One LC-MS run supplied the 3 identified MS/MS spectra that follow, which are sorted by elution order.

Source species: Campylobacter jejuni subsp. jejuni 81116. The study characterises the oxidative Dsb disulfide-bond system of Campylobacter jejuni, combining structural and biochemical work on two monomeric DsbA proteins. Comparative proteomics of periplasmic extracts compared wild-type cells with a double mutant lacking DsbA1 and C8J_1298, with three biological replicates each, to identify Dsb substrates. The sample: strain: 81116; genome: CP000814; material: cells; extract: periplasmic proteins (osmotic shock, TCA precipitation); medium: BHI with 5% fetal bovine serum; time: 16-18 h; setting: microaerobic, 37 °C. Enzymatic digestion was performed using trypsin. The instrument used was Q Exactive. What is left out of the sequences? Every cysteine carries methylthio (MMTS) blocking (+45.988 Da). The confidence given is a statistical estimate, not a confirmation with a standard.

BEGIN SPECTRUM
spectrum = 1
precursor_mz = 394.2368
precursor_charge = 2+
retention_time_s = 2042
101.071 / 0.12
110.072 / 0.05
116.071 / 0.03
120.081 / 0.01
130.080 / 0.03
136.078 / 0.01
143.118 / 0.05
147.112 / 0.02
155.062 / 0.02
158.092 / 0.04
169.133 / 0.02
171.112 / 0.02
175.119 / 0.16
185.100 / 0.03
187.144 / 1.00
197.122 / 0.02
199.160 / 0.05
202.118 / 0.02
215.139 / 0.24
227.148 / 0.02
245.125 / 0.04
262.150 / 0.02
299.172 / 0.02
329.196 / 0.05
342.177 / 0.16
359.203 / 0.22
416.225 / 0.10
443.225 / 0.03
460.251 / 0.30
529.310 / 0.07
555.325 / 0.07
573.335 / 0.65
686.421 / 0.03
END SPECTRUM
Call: TLITPSR
Posterior probability: 98%
Annotated peaks: a2 at 187.144 | y5 at 573.335 | y4 at 460.251 | b2 at 215.139 | y3 at 359.203 | y1 at 175.119 | y3-NH3 at 342.177 | y5-H2O at 555.325 | y2-NH3 at 245.125 | y1-NH3 at 158.092 | y4-NH3 at 443.225 | y6 at 686.421 | y2 at 262.150

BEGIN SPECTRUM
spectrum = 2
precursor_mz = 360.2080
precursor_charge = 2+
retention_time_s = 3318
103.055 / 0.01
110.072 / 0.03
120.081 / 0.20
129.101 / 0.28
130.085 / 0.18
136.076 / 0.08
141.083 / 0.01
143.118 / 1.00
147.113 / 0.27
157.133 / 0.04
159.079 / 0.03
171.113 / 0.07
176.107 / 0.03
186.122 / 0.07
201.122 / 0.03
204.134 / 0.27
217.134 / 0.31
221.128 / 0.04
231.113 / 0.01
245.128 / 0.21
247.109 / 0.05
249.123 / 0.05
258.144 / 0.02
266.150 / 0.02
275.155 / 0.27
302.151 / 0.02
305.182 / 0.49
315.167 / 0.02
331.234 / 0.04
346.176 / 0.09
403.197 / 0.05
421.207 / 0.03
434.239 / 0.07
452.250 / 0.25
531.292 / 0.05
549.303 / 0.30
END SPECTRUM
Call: GIPFTGK
Posterior probability: 90%
Annotated peaks: a2 at 143.118 | y3 at 305.182 | PF-CO internal at 217.134 | y5 at 549.303 | y1-H2O at 129.101 | y1 at 147.113 | y2 at 204.134 | y5^2 at 275.155 | y4 at 452.250 | PF internal at 245.128 | Imm-F at 120.081 | y1-NH3 at 130.085 | PFT internal at 346.176 | y2-H2O at 186.122 | b2 at 171.113 | y4-H2O at 434.239 | PFTG internal at 403.197 | y5-H2O at 531.292 | FT internal at 249.123 | FT-CO internal at 221.128 | y5-H2O^2 at 266.150 | FT-H2O internal at 231.113

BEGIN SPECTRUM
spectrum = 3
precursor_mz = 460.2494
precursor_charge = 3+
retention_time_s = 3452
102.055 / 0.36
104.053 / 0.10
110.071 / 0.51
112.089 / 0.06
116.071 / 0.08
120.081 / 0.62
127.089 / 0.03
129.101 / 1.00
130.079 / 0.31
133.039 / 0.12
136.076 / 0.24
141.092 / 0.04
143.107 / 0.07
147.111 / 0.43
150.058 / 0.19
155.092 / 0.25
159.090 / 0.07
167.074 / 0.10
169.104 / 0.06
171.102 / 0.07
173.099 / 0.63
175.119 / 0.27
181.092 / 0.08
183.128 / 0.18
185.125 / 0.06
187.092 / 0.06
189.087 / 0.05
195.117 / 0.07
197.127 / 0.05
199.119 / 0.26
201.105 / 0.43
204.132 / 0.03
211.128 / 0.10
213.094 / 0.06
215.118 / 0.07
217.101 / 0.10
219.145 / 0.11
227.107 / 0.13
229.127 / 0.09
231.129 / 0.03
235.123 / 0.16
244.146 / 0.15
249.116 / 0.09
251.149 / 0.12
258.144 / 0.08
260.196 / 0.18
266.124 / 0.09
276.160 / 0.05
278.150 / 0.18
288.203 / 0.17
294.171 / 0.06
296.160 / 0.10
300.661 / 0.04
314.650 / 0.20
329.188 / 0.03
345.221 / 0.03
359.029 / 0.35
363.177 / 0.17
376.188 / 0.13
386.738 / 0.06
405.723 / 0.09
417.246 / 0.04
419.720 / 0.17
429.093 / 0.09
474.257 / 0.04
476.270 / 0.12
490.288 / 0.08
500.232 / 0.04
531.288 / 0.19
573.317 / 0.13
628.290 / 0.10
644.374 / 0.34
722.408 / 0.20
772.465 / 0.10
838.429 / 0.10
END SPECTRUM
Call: KDTDFKLNELR
Posterior probability: 85%
Annotated peaks: Imm-F at 120.081 | Imm-E at 102.055 | y5 at 644.374 | y1 at 175.119 | y4 at 531.288 | y2 at 288.203 | y6 at 772.465 | y6^2 at 386.738 | y3 at 417.246